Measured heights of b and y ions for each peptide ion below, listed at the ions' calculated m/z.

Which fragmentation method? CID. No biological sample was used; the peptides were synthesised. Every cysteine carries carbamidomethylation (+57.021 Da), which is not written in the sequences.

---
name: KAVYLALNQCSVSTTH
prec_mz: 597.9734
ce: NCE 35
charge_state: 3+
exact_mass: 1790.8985
mz_values: [200.139, 223.106, 257.124, 272.640, 288.181, 299.208, 316.156, 323.700, 358.172, 380.242, 396.171, 437.263, 445.204, 460.201, 462.271, 501.293, 517.222, 544.273, 573.764, 575.355, 581.308, 609.283, 624.824, 631.305, 646.392, 665.825, 674.358, 717.874, 747.356, 759.476, 768.398, 791.335, 796.891, 818.922, 832.409, 873.519, 919.394, 1001.578, 1033.437, 1146.521, 1161.609, 1217.558, 1248.641, 1493.705]
intensity_values: [1, 1, 5, 2, 1, 9, 2, 2, 15, 7, 13, 12, 100, 21, 16, 43, 45, 33, 37, 48, 86, 24, 20, 64, 42, 35, 29, 17, 16, 47, 5, 56, 2, 12, 9, 16, 12, 5, 7, 1, 1, 1, 1, 1]
ann: ["b_2", "y_4++", "y_2", "y_5++", "b_5++", "b_3", "y_6++", "b_6++", "y_3", "b_7++", "y_7++", "b_8++", "y_4", "y_8++", "b_4", "b_9++", "y_9++", "y_5", "y_10++", "b_5", "b_10++", "y_11++", "b_11++", "y_6", "b_6", "y_12++", "b_12++", "b_13++", "y_13++", "b_7", "b_14++", "y_7", "y_14++", "b_15++", "y_15++", "b_8", "y_8", "b_9", "y_9", "y_10", "b_10", "y_11", "b_11", "y_13"]

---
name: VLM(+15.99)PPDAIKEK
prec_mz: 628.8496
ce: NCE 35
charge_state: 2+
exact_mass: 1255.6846
mz_values: [213.160, 276.155, 352.203, 360.195, 400.729, 404.250, 449.256, 457.248, 491.276, 517.334, 522.773, 554.301, 555.797, 579.315, 588.372, 669.328, 703.398, 740.365, 800.451, 853.449, 897.504, 981.544, 1044.539, 1110.586, 1157.623]
intensity_values: [3, 1, 1, 13, 1, 2, 4, 1, 10, 1, 62, 1, 1, 7, 5, 1, 1, 1, 6, 2, 100, 2, 6, 2, 1]
ann: ["b_2", "y_2", "y_6++", "b_3", "y_7++", "y_3", "y_8++", "b_4", "b_9++", "y_4", "y_9++", "b_5", "b_10++", "y_10++", "y_5", "b_6", "y_6", "b_7", "y_7", "b_8", "y_8", "b_9", "y_9", "b_10", "y_10"]

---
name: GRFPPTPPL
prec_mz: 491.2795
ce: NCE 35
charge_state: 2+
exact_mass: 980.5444
mz_values: [214.130, 229.155, 278.156, 326.207, 361.198, 377.206, 425.732, 427.255, 458.251, 524.308, 555.304, 621.361, 656.352, 753.404, 768.429, 850.457]
intensity_values: [1, 4, 1, 100, 2, 6, 20, 2, 1, 1, 1, 3, 81, 1, 2, 1]
ann: ["b_2", "y_2", "b_5++", "y_3", "b_3", "b_7++", "b_8++", "y_4", "b_4", "y_5", "b_5", "y_6", "b_6", "b_7", "y_7", "b_8"]

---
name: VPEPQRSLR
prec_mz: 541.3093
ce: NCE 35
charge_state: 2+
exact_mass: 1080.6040
mz_values: [175.119, 197.128, 266.172, 288.203, 326.171, 330.201, 354.195, 375.235, 378.727, 397.711, 423.224, 443.249, 454.253, 491.775, 551.282, 659.395, 707.383, 756.448, 794.416, 885.490, 907.500, 982.543]
intensity_values: [12, 6, 1, 3, 9, 1, 1, 8, 100, 1, 1, 15, 2, 45, 1, 1, 4, 9, 3, 3, 19, 1]
ann: ["y_1", "b_2", "y_4++", "y_2", "b_3", "y_5++", "b_6++", "y_3", "y_6++", "b_7++", "b_4", "y_7++", "b_8++", "y_8++", "b_5", "y_5", "b_6", "y_6", "b_7", "y_7", "b_8", "y_8"]

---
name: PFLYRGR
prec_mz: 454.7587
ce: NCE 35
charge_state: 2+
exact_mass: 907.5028
mz_values: [175.119, 232.140, 245.128, 276.156, 332.698, 339.192, 358.213, 367.703, 388.242, 406.232, 521.276, 551.305, 664.389, 677.377, 734.398, 811.457]
intensity_values: [25, 25, 100, 8, 49, 4, 34, 5, 17, 76, 7, 48, 74, 17, 37, 30]
ann: ["y_1", "y_2", "b_2", "y_4++", "y_5++", "b_5++", "b_3", "b_6++", "y_3", "y_6++", "b_4", "y_4", "y_5", "b_5", "b_6", "y_6"]

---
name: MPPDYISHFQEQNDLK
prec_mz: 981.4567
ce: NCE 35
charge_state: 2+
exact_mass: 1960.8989
mz_values: [326.153, 375.224, 441.180, 471.213, 489.267, 511.251, 544.747, 604.244, 617.325, 623.297, 673.298, 679.839, 717.328, 737.327, 746.368, 761.370, 794.348, 804.360, 818.884, 851.862, 867.410, 874.427, 908.404, 915.936, 941.419, 1021.495, 1088.487, 1158.554, 1216.546, 1245.586, 1345.588, 1358.670, 1473.647, 1521.733, 1587.690, 1636.760, 1702.717, 1733.813, 1815.801, 1830.866]
intensity_values: [1, 4, 6, 4, 11, 1, 1, 8, 10, 5, 4, 1, 26, 10, 13, 15, 2, 10, 4, 30, 74, 13, 14, 100, 26, 34, 17, 32, 16, 78, 21, 24, 8, 18, 8, 15, 33, 38, 2, 1]
ann: ["b_3", "y_3", "b_4", "b_8++", "y_4", "y_8++", "b_9++", "b_5", "y_5", "y_10++", "b_11++", "y_11++", "b_6", "b_12++", "y_6", "y_12++", "b_13++", "b_7", "y_13++", "b_14++", "y_14++", "y_7", "b_15++", "y_15++", "b_8", "y_8", "b_9", "y_9", "b_10", "y_10", "b_11", "y_11", "b_12", "y_12", "b_13", "y_13", "b_14", "y_14", "b_15", "y_15"]

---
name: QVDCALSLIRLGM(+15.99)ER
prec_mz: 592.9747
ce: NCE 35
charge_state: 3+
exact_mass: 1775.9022
mz_values: [175.119, 226.102, 228.134, 304.162, 343.161, 389.205, 445.747, 451.197, 502.289, 508.218, 545.805, 574.229, 578.811, 602.348, 621.302, 637.866, 687.313, 717.881, 737.381, 774.345, 775.395, 777.404, 801.903, 824.929, 890.488, 1000.513, 1003.572, 1274.725]
intensity_values: [1, 1, 3, 1, 5, 20, 15, 1, 39, 9, 100, 7, 3, 62, 5, 60, 2, 27, 1, 3, 77, 4, 2, 2, 1, 1, 1, 1]
ann: ["y_1", "y_3++", "b_2", "y_2", "b_3", "y_6++", "y_7++", "y_3", "y_8++", "y_4", "y_9++", "b_5", "b_10++", "y_10++", "y_5", "y_11++", "b_6", "y_12++", "b_13++", "b_7", "y_13++", "y_6", "b_14++", "y_14++", "y_7", "b_9", "y_8", "y_11"]

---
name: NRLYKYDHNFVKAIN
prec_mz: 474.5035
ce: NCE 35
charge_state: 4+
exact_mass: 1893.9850
mz_values: [133.061, 136.079, 223.142, 246.145, 271.151, 272.676, 274.153, 280.157, 317.182, 318.500, 338.200, 346.211, 353.186, 364.186, 384.235, 402.200, 403.232, 407.540, 419.732, 445.277, 450.238, 477.246, 484.246, 504.593, 529.275, 542.288, 544.345, 545.775, 547.299, 550.623, 594.321, 602.797, 610.807, 674.854, 675.394, 676.331, 691.414, 725.865, 756.386, 789.912, 805.457, 812.928, 825.431, 881.973, 942.516, 953.484, 1090.543]
intensity_values: [1, 1, 1, 2, 3, 1, 2, 1, 1, 1, 2, 3, 1, 17, 8, 77, 13, 5, 2, 25, 4, 3, 5, 1, 5, 2, 67, 100, 28, 31, 10, 23, 29, 6, 10, 17, 15, 26, 1, 14, 4, 1, 5, 1, 1, 2, 1]
ann: ["y_1", "b_2++", "y_4++", "y_2", "b_2", "y_5++", "b_4++", "b_6+++", "y_3", "b_7+++", "b_5++", "y_6++", "y_9+++", "b_8+++", "b_3", "b_9+++", "y_7++", "y_10+++", "b_6++", "y_4", "y_11+++", "b_7++", "b_11+++", "y_12+++", "y_9++", "y_13+++", "y_5", "b_8++", "b_4", "b_13+++", "y_14+++", "b_9++", "y_10++", "y_11++", "b_5", "b_10++", "y_6", "b_11++", "y_12++", "b_12++", "y_7", "y_13++", "b_13++", "b_14++", "y_8", "b_7", "b_8"]